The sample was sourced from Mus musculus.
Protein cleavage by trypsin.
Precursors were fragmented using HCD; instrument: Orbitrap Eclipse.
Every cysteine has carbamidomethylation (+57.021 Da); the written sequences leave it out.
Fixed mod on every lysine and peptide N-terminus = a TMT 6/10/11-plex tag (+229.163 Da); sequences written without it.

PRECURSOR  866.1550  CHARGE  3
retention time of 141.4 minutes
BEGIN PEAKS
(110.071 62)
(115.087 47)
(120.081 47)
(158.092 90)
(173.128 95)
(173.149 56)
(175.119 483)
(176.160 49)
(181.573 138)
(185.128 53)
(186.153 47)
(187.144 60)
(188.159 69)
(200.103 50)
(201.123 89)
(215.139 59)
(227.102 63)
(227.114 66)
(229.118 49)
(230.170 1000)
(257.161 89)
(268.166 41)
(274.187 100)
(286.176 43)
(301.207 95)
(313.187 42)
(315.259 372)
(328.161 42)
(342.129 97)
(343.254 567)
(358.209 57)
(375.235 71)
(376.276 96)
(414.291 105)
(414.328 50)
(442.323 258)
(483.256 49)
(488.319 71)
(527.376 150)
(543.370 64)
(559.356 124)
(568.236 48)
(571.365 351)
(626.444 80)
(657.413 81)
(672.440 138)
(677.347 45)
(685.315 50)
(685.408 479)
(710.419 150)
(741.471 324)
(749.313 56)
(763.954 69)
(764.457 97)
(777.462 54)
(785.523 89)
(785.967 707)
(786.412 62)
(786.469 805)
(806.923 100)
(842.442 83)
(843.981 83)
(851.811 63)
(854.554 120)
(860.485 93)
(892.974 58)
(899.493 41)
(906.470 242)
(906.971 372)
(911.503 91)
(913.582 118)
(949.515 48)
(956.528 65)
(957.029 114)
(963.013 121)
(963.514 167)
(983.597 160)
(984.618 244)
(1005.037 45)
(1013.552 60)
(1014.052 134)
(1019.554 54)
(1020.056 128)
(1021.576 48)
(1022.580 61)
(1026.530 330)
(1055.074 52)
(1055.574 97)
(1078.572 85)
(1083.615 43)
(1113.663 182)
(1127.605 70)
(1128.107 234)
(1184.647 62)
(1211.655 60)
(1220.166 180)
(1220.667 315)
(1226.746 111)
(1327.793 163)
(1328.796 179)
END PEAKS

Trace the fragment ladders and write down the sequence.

Precursor (3+) at m/z 866.1550: neutral mass 2595.443 Da.

y ladder, read from the C-terminal end, beginning with water plus a proton (19.018):
y1 175.119: +156.101 = R
y2 274.187: +99.068 = V
y3 375.235: +101.048 = T
y4 488.319: +113.084 = L/I
y5 559.356: +71.037 = A
y6 672.440: +113.084 = L/I
y7 785.523: +113.083 = L/I
y8 913.582: +128.059 = Q
y9 984.618: +71.036 = A
y10 1113.663: +129.045 = E
y11 1226.746: +113.083 = L/I
y12 1327.793: +101.047 = T
Gap from the last y ion to MH+: 1268.66 = an unread stretch

Stepping through the b ions from the N-terminus, beginning from a proton (1.007):
b1 343.254: +342.247 = L/I with the terminal +229.16
b2 442.323: +99.069 = V
b3 571.365: +129.042 = E
b4 685.408: +114.043 = N
b6 911.503: +226.095 = possibly E + P
b7 1026.530: +115.027 = D

Joining the ladders at b 1026.530 and y 1327.793: 243.13 = possibly R + S

Result: LVEN{226.095}D{243.13}TLEAQLLALTVR, incomplete where a mass is shown. Read L as L or I.

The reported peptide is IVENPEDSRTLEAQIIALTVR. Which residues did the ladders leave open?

226.095: PE, 226.095 by calculation
243.13: SR, 243.133 by calculation
The whole peptide comes to 2595.443 Da, against 2595.443 measured.

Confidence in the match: 0.99
Assigned peaks: y1 = 175.119, y2 = 274.187, y3 = 375.235, y4 = 488.319, y5 = 559.356, y6 = 672.440, y7 = 785.523, y8 = 913.582, y9 = 984.618, y10 = 1113.663, y11 = 1226.746, y12 = 1327.793, y14^2+ = 785.967, y17^2+ = 956.528, y18^2+ = 1013.552, y20^2+ = 1127.605, b1 = 343.254, b2 = 442.323, b3 = 571.365, b4 = 685.408, b6 = 911.503, b7 = 1026.530, b12^2+ = 806.923, b13^2+ = 842.442, b14^2+ = 906.470, b15^2+ = 963.013, b16^2+ = 1019.554, b17^2+ = 1055.074, y1-17 = 158.092, y2-17 = 257.161, y3-17 = 358.209, y16-17^2+ = 899.493, y18-17^2+ = 1005.037, b5-18 = 764.457, b10-17^2+ = 677.347, a1 = 315.259, a2 = 414.328, a3 = 543.370, a4 = 657.413, parent-17^3+ = 860.485, int(TV-28) = 173.128, int(IA) = 185.128, int(TL-28) = 187.144, int(AQ) = 200.103, int(TV) = 201.123, int(TL) = 215.139, int(PE) = 227.102, int(VE) = 229.118, int(ALT-18) = 268.166, int(ALT) = 286.176, int(AQI) = 313.187, int(PED) = 342.129, cleaved tag = 230.170, y14^2+ isotope = 786.469, b14^2+ isotope = 906.971, y17^2+ isotope = 957.029, b15^2+ isotope = 963.514, y18^2+ isotope = 1014.052, b16^2+ isotope = 1020.056, b17^2+ isotope = 1055.574, y12 isotope = 1328.796